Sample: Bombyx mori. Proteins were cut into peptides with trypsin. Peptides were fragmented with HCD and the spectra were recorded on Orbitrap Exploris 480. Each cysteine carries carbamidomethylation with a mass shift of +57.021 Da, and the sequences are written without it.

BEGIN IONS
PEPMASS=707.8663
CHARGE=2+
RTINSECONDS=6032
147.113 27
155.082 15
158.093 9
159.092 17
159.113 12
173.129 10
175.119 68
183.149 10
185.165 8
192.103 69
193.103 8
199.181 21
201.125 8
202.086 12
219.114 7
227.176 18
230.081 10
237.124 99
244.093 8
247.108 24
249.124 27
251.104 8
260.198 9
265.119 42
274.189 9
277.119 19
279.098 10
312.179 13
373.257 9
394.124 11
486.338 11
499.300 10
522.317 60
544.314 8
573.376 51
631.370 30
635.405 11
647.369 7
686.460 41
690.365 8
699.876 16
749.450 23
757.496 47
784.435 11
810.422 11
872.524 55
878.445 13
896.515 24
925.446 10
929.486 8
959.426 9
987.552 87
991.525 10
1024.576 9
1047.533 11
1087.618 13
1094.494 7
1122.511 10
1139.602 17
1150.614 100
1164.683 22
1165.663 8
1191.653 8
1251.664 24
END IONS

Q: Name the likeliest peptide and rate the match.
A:
1) YTYDDALSLVVR (0.99)

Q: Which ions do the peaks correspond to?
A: y10 1150.614; a2 237.124; y9 987.552; y1 175.119; y8 872.524; y5 573.376; y7 757.496; b2 265.119; y6 686.460; b2-18 247.108; y11 1251.664; int(YDD) 394.124; y4 486.338; int(LS-28) 173.129; int(YD) 279.098; y1-17 158.093; y2 274.189; y3 373.257; int(LS) 201.125; int(YD-28) 251.104